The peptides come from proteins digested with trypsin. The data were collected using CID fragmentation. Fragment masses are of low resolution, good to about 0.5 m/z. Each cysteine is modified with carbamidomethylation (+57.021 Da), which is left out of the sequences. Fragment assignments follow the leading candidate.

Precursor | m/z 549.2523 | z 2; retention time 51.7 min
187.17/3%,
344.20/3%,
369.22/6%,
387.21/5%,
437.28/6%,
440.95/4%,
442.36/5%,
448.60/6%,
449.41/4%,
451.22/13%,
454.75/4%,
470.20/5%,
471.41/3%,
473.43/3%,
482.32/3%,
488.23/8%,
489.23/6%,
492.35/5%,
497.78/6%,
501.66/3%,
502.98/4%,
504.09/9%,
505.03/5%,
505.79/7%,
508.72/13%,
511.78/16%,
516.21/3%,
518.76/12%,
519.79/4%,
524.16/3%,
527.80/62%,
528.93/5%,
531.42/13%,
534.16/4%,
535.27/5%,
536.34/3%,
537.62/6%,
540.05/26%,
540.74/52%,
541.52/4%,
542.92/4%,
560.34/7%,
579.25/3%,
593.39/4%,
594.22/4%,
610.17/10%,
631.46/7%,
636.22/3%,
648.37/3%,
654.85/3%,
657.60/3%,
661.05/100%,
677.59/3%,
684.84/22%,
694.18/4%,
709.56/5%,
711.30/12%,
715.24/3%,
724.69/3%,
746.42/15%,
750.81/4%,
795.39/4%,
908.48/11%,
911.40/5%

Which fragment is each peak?
m/z 610.17: y5
m/z 711.30: y6 +T
m/z 911.40: y8 +SL
m/z 187.17: b2 +SV
m/z 387.21: b4 +SL
m/z 488.23: b5 +T
m/z 648.37: b6 +C
m/z 795.39: b7 +M[Oxidation]
m/z 908.48: b8 +I
m/z 369.22: b4-H2O
m/z 470.20: b5-H2O
m/z 540.05: prec-H2O^2

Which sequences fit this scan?
SVSLTCM[Oxidation]ING - firm

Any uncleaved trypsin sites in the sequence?
No.